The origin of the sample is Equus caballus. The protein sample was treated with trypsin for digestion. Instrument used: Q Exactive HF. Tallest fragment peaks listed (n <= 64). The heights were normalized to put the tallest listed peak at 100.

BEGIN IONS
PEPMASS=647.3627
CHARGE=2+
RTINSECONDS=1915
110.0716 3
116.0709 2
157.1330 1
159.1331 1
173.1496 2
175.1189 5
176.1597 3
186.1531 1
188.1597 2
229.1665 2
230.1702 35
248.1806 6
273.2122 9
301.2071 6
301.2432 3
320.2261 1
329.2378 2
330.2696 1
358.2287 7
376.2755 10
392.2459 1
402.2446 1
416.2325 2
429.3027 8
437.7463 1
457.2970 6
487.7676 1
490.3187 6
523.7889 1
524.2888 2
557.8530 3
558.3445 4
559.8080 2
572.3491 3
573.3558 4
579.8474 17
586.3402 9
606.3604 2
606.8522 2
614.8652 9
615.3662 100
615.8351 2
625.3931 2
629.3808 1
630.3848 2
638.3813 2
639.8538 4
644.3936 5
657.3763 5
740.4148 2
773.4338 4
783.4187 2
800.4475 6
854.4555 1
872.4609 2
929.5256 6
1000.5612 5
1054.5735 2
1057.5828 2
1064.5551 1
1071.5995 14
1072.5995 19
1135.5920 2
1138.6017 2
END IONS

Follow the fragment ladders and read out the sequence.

Converting the precursor at m/z 647.3627 (2+) to neutral mass gives 1292.711 Da.

b fragments, read from the N-terminus, starting with one proton (1.007):
b1 301.2071: +300.1998 = A with the terminal +229.16
b2 358.2287: +57.0216 = G
b3 457.2970: +99.0683 = V
b4 586.3402: +129.0432 = E
b5 657.3763: +71.0361 = A
From the last b ion to the whole peptide (MH+, less water): 618.33 = a gap that this step does not resolve

Putting the steps together: (tmt)-AGVEA<gap 618.33>. This is not a full sequence.

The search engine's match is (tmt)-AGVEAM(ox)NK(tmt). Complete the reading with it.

M(ox)NK(tmt) weighs 618.336, for the gap of 618.33.
Total: 1292.716 Da calculated, 1292.711 Da from the precursor.

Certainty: 99%
Peak assignments:
- 376.2755: y1 +K(tmt)
- 490.3187: y2 +N
- 301.2071: b1 +(tmt)-A
- 358.2287: b2 +G
- 457.2970: b3 +V
- 586.3402: b4 +E
- 657.3763: b5 +A
- 573.3558: y3-CH4SO
- 644.3936: y4-CH4SO
- 773.4338: y5-CH4SO
- 929.5256: y7-CH4SO
- 740.4148: b6-CH4SO
- 854.4555: b7-CH4SO
- 273.2122: a1
- 429.3027: a3
- 558.3445: a4
- 629.3808: a5
- 615.3662: parent-CH4SO^2
- 230.1702: intact tag